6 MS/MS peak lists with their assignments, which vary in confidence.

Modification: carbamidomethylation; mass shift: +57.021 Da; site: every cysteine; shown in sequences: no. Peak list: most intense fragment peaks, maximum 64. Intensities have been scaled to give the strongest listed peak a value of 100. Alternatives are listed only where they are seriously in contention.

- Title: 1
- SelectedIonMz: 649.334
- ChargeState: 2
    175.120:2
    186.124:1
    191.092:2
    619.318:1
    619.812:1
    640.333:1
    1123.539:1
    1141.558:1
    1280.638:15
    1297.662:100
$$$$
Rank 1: RIEEATHAGSAR
How sure: about even
Assigned peaks: parent at 1297.662, y1 at 175.120, parent-H2O²⁺ at 640.333, y11 at 1141.558, b11 at 1123.539

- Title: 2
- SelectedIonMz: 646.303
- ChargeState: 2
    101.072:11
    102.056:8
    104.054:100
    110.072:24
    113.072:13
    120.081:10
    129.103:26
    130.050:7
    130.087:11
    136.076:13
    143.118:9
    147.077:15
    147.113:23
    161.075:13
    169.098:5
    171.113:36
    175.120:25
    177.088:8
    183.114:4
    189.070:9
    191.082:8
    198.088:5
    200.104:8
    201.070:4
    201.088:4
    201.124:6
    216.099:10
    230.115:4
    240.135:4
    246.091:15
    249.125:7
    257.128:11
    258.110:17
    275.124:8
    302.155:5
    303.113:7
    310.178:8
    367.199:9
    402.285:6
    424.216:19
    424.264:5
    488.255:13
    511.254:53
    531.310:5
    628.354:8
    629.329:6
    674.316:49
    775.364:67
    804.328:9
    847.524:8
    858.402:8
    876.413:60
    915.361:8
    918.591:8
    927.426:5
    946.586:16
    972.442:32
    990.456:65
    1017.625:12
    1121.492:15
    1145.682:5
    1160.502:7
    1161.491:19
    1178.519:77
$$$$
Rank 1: IGMNTTYSGGYK
How sure: almost certain
Assigned peaks: imm M at 104.054, y11 at 1178.519, y7 at 775.364, y9 at 990.456, y8 at 876.413, y5 at 511.254, y6 at 674.316, b2 at 171.113, y9-H2O at 972.442, y1-H2O at 129.103, y1 at 147.113, y4 at 424.216, y11-NH3 at 1161.491, y10 at 1121.492, int MN at 246.091, imm Y at 136.076, int GM-CO at 161.075, y1-NH3 at 130.087, int NT at 216.099, a2 at 143.118, y3 at 367.199, int GM at 189.070, y2 at 310.178, y8-H2O at 858.402, y11-H2O at 1160.502, int GMN at 303.113, b3 at 302.155, int NT-H2O at 198.088

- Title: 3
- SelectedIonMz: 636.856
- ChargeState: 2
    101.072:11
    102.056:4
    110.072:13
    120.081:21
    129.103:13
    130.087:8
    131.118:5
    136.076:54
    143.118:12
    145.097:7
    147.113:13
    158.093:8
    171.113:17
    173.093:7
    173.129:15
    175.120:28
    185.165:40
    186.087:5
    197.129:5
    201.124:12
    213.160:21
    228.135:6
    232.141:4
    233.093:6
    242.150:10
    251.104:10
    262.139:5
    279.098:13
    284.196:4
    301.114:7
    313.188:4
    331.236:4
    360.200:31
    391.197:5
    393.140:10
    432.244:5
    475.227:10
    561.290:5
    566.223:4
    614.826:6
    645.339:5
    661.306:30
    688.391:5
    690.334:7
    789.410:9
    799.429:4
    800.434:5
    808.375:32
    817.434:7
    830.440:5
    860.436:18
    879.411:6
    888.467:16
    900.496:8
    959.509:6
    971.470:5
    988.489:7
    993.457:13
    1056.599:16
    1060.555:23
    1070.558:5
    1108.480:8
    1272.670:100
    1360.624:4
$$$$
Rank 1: IVTAAEEDILAK
How sure: almost certain
Assigned peaks: a2 at 185.165, y10 at 1060.555, b2 at 213.160, y8 at 888.467, y1 at 147.113, y1-H2O at 129.103, y2-NH3 at 201.124, y1-NH3 at 130.087, y7 at 817.434, y9 at 959.509, y6 at 688.391, y7-H2O at 799.429, y3 at 331.236, imm E at 102.056

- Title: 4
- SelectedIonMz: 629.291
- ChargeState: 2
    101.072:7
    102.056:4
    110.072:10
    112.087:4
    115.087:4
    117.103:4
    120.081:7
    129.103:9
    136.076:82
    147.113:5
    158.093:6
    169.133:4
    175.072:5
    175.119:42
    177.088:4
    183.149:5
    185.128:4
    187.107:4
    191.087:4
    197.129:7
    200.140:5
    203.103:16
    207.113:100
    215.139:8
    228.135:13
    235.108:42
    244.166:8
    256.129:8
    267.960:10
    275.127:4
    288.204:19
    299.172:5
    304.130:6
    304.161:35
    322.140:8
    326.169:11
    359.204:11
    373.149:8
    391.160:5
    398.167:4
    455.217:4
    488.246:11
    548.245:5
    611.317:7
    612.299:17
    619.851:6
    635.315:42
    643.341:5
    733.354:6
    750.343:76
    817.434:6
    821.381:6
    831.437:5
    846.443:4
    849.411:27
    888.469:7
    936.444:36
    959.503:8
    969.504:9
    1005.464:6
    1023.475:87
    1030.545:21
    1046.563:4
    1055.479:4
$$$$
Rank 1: AYSSVDFERPS
How sure: almost certain
Assigned peaks: a2 at 207.113, y9 at 1023.475, imm Y at 136.076, y6 at 750.343, b2 at 235.108, y5 at 635.315, y8 at 936.444, y7 at 849.411, y2 at 203.103, y3 at 359.204, y4 at 488.246, b3 at 322.140, imm F at 120.081, b3-H2O at 304.130, y9-H2O at 1005.464, int SS at 175.072, int DFER at 548.245, b4-H2O at 391.160, imm E at 102.056, b9 at 1055.479, imm R-NH3 at 112.087, int SV at 187.107

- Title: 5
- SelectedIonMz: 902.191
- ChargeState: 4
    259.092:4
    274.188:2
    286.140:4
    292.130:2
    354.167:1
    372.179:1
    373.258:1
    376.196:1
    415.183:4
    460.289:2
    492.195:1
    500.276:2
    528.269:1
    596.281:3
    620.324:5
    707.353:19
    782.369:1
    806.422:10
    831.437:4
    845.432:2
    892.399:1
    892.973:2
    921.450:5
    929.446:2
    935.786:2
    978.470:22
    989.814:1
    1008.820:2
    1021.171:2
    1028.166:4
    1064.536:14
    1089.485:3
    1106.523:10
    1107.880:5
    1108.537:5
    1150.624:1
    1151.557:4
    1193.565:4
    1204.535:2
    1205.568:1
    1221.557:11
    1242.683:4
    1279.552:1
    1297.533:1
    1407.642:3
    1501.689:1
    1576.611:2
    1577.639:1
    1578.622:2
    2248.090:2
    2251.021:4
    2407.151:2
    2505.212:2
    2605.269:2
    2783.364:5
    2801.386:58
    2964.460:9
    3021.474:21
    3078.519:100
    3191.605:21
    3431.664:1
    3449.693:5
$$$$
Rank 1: GVEELGGYPVVVRPSFTMGGAGSGFAHDEEELRR
How sure: highly likely
Assigned peaks: y29 at 3078.519, y26 at 2801.386, y30 at 3191.605, y28 at 3021.474, y30³⁺ at 1064.536, y27 at 2964.460, y32 at 3449.693, y26-H2O at 2783.364, y21 at 2251.021, int EE at 259.092, y6 at 831.437, b4 at 415.183, b3 at 286.140, y24 at 2605.269, b23 at 2248.090, int SGF at 292.130, y22 at 2407.151, b26-H2O at 2505.212, y7-NH3 at 929.446, a5 at 500.276, b33 at 3431.664, int EEL-H2O at 354.167, int EEL at 372.179, b5 at 528.269

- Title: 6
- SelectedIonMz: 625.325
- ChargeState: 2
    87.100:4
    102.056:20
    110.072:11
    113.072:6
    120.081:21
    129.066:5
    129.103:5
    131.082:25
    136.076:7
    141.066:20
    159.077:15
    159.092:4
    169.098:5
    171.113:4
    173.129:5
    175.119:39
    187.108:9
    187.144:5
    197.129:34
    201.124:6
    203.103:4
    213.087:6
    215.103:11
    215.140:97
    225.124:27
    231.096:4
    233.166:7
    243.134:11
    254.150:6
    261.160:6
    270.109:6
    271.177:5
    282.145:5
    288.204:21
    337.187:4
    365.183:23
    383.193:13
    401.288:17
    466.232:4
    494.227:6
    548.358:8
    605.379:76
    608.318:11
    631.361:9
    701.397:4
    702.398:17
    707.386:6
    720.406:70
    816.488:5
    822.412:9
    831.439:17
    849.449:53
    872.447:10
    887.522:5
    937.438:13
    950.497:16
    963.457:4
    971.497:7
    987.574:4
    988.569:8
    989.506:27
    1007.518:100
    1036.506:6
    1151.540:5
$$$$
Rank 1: ELGTEDGFILR
How sure: almost certain
Assigned peaks: y9 at 1007.518, a2 at 215.140, y5 at 605.379, y6 at 720.406, y7 at 849.449, y1 at 175.119, b2-H2O at 225.124, y9-H2O at 989.506, int GT-CO at 131.082, imm F at 120.081, y2 at 288.204, a1 at 102.056, int GT-H2O at 141.066, y7-H2O at 831.439, y3 at 401.288, y6-H2O at 702.398, y8 at 950.497, int GT at 159.077, b4-H2O at 383.193, b2 at 243.134, y4 at 548.358, int FI-CO at 233.166, int FI at 261.160, int TE-H2O at 213.087, y2-NH3 at 271.177, b3-H2O at 282.145, int LG at 171.113, int TE at 231.096, int TE-CO at 203.103

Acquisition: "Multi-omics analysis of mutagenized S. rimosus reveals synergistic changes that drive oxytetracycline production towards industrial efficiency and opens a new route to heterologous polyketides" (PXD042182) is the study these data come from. The sample was obtained from Streptomyces rimosus subsp. rimosus. Enzyme used for proteolysis: trypsin. These spectra were measured on Q Exactive HF. Note that fragments of known charge are reported as if singly charged.